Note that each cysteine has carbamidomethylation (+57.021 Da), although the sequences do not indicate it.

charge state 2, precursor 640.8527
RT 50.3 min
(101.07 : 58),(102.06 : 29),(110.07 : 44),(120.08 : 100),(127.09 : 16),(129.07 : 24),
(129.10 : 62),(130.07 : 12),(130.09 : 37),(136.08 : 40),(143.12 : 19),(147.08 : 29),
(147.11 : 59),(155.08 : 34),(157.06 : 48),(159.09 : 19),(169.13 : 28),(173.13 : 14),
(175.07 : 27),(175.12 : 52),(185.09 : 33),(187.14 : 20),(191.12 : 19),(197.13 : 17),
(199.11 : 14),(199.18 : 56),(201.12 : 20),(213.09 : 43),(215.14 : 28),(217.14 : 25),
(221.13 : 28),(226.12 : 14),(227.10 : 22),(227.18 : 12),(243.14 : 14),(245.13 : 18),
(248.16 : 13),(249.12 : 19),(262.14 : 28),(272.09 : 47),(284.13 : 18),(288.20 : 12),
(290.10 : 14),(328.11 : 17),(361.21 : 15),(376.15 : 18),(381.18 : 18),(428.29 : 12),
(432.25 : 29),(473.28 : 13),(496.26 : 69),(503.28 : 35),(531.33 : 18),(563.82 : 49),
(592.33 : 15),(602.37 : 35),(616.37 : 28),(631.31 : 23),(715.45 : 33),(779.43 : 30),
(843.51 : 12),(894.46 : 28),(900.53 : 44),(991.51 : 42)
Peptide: PGPEGQLAATALR
Chance of being right: 99%
Modified residues: none; Elemental formula: C55H93N17O18; Share of listed intensity explained: 23%; Bond coverage: 9 of 12; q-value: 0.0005; Species: Homo sapiens
Fragment assignments: 101.07 (imm Q); 175.12 (y1); 563.82 (y11^2); 900.53 (y9); 602.37 (y6); 155.08 (b2); 715.45 (y7); 102.06 (imm E); 531.33 (y5); 381.18 (b4); 127.09 (a2); 592.33 (y12^2); 288.20 (y2); 843.51 (y8)

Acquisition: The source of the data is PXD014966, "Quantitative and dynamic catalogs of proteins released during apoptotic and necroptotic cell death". Species sampled: Homo sapiens. The protein sample was treated with trypsin for digestion. Precursor fragmentation: HCD.